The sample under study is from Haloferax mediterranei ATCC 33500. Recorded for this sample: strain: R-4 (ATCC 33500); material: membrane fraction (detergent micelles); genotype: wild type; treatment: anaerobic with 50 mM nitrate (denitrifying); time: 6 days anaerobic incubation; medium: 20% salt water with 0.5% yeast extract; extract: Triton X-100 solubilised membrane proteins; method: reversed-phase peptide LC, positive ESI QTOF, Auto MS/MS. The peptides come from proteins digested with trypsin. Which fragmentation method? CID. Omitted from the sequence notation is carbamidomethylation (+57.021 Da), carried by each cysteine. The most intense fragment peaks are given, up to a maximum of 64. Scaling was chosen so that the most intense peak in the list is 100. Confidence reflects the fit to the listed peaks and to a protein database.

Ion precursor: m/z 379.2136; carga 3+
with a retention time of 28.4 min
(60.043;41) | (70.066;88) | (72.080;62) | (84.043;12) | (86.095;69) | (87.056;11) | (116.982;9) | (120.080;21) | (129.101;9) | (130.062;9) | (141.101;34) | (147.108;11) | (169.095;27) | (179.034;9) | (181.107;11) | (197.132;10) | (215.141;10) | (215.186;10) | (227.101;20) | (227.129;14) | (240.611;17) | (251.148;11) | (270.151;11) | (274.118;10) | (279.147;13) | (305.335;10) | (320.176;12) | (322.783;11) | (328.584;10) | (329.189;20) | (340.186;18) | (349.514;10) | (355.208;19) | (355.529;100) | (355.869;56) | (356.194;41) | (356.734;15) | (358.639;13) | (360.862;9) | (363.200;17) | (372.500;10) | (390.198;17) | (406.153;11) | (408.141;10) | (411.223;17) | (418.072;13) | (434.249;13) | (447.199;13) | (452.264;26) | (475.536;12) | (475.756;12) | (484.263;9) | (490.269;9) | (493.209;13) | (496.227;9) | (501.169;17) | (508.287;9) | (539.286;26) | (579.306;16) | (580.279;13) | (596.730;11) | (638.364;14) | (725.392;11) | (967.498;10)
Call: APELSVSPHAK
Assignment confidence: high, 90%
Modified residues: none
Formula: C50H82N14O16
Theoretical neutral mass: 1134.6033 Da
Precursor mass error: +13.8 ppm
Explained intensity: 49%
From protein: Uncharacterized protein (HFX_0892, I3R303)
Neutral mass: 1134.619 Da
Annotated peaks: 355.208 (y3), 452.264 (y4), 539.286 (y5), 270.151 (y5^2+), 638.364 (y6), 725.392 (y7), 363.200 (y7^2+), 484.263 (y9^2+), 355.529 (y10^3+), 169.095 (b2), 411.223 (b4), 129.101 (y1-H2O), 434.249 (y4-H2O), 475.756 (y9-NH3^2+), 579.306 (b6-H2O), 141.101 (a2), 340.186 (internal PEL), 70.066 (immonium P), 72.080 (immonium V), 86.095 (immonium L/I)